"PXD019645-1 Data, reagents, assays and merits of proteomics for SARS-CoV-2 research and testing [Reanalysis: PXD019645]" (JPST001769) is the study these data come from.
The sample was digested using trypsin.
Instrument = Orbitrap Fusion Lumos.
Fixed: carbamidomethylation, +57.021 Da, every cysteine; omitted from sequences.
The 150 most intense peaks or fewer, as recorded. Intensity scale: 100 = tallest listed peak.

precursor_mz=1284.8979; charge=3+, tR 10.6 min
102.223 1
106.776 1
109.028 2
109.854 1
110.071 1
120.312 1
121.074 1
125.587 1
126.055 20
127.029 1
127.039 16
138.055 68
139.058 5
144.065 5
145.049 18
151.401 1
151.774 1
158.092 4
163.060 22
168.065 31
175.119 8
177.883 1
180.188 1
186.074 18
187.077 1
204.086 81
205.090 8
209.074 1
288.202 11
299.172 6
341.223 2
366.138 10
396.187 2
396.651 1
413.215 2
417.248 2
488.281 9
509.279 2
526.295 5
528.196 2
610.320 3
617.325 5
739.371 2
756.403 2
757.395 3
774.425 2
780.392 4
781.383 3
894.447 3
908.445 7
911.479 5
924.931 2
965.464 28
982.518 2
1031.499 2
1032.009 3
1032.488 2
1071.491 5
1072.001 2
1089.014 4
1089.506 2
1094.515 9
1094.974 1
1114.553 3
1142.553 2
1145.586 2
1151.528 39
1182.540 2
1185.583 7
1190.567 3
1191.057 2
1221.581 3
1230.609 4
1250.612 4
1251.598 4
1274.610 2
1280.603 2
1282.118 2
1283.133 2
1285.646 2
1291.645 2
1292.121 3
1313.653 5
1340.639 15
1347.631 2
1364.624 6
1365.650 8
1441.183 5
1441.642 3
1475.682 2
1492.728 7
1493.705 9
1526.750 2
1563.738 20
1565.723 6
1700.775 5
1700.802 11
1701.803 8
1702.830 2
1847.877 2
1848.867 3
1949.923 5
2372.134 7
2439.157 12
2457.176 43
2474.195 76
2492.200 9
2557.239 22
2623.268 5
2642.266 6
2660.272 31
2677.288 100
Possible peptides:
  NALN[Glycan:HexNAc2Hex6]LTFHAQNVGEGGAYEAELR (probable)
Modifications: an N-glycan of composition HexNAc2Hex6 on N4
Elemental formula: C159H250N34O76
Monoisotopic mass: 3851.6743 Da
Backbone bonds with an ion: 19 of 22
Order not fixed by the main ion series: N1-L3, G16-A17
Assigned peaks: 110.07 -> imm H, 138.06 -> ox HexNAc fragment, 139.06 -> ox HexNAc fragment isotope, 144.07 -> ox HexNAc fragment, 158.09 -> a2, 168.07 -> ox HexNAc-2H2O, 175.12 -> y1, 186.07 -> ox HexNAc-H2O, 187.08 -> ox HexNAc-H2O isotope, 204.09 -> ox HexNAc, 205.09 -> ox HexNAc isotope, 288.20 -> y2, 299.17 -> b3, 366.14 -> ox HexHexNAc, 396.19 -> b4-NH3, 413.22 -> b4, 417.25 -> y3, 488.28 -> y4, 509.28 -> b5-NH3, 526.30 -> b5, 528.20 -> ox Hex2HexNAc, 610.32 -> b6-NH3, 617.33 -> y5, 756.40 -> b7-H2O, 757.40 -> b7-NH3, 774.43 -> b7, 780.39 -> y6, 894.45 -> b8-NH3, 908.45 -> y8, 911.48 -> b8, 965.46 -> y9, 982.52 -> b9, 1031.50 -> y19++, 1032.01 -> y19++ isotope, 1094.52 -> y10, 1151.53 -> y11, 1250.61 -> y12, 1347.63 -> y13-NH3, 1364.62 -> y13, 1475.68 -> y14-NH3, 1492.73 -> y14, 1563.74 -> y15, 1700.80 -> y16, 1701.80 -> y16 isotope, 1847.88 -> y17, 1848.87 -> y17 isotope, 2474.20 -> Y0, 2677.29 -> Y1